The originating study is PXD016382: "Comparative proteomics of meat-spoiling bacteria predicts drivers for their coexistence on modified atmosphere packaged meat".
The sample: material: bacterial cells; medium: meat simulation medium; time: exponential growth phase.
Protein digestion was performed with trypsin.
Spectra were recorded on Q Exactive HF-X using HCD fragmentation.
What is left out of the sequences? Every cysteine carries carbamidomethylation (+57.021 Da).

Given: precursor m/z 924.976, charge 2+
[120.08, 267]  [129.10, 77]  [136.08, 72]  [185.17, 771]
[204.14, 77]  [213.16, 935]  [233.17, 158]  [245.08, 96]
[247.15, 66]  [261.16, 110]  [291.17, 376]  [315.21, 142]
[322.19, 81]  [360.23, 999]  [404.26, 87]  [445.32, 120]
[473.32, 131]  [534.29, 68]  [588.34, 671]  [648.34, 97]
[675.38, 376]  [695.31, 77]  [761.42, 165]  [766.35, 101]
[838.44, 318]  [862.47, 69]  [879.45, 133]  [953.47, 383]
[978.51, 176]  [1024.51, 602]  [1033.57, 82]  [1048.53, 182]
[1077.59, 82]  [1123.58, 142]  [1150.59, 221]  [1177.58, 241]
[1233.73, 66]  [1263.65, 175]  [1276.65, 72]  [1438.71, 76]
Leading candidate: GIMNGIDAVVLASGNDFR
Confidence in the match: good, 90%
Modifications: none | Formula: C79H129N23O26S | Monoisotopic mass: 1847.9200 Da | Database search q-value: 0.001 | Observed mass: 1847.937 Da | Stretches of unproven order: G1-I6, D7-A8, S13-D16, F17-R18
Annotated peaks: 322.19 is y2, 695.31 is y6, 766.35 is y7, 879.45 is y8, 978.51 is y9, 1077.59 is y10, 1263.65 is y12, 953.47 is b10-17, 120.08 is immonium F